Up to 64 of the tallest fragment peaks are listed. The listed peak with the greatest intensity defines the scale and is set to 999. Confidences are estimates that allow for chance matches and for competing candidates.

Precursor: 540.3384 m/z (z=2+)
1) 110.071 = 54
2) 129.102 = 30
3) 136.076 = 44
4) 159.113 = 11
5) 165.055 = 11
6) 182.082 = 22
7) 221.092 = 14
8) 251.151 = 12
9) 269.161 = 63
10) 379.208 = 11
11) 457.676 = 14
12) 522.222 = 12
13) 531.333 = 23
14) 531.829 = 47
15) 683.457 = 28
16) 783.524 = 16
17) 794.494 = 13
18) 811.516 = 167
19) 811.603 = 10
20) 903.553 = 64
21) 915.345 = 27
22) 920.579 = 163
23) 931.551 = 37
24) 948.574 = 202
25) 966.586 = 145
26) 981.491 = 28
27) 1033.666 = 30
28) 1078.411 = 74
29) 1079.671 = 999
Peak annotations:
mz,ion
1079.671,prec
948.574,b8
811.516,b7
920.579,a8
269.161,y2
110.071,imm(H)
531.829,prec-17(2+)
931.551,b8-17
683.457,b6
531.333,prec-18(2+)
783.524,a7
794.494,b7-17
251.151,y2-18
379.208,y3-18
Rank 1: KARTILQHL
Assignment confidence: 0.90
Alternative assignments: -
Chemical formula: C48H86N16O12 | Calculated monoisotopic mass: 1078.6611 Da | Mass error: +1.1 ppm | Share of listed intensity explained: 77% | Protein match: Pre-mRNA-processing-splicing factor 8 (PRPF8, Q6P2Q9) | Protein positions: 705-713 | Observed mass: 1078.662 Da

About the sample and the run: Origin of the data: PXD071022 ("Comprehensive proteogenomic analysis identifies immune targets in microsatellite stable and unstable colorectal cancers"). The sample originates from Homo sapiens. Experimental condition: material: primary tumor tissue (colon); clinical group: colorectal adenocarcinoma; extract: HLA class I peptides (W6/32 immunoprecipitation). The peptides were analyzed without enzymatic digestion. Instrument for these spectra: Orbitrap Ascend.